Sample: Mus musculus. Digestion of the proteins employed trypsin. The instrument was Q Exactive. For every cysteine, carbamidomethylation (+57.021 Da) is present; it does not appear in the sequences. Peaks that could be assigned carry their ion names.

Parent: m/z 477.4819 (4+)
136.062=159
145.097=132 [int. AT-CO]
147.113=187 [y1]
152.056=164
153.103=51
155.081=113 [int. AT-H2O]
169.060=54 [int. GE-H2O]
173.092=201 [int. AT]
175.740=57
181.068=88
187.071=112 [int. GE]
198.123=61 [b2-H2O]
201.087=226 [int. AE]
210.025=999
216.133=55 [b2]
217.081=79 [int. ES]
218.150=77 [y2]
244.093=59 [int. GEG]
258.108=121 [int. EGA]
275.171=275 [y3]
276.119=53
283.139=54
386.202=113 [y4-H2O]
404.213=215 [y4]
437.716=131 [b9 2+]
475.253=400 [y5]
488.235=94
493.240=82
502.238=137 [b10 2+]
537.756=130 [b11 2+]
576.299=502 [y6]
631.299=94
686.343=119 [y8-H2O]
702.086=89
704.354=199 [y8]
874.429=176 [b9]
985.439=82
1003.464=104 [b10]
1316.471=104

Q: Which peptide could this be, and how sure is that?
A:
* SKKESGEGAEAEGATAEGAK [99%]

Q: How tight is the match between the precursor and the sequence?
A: Calc. m/z 477.4802, error +3.6 ppm.

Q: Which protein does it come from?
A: Myristoylated alanine-rich C-kinase substrate (Marcks, P26645), residues 167 to 186.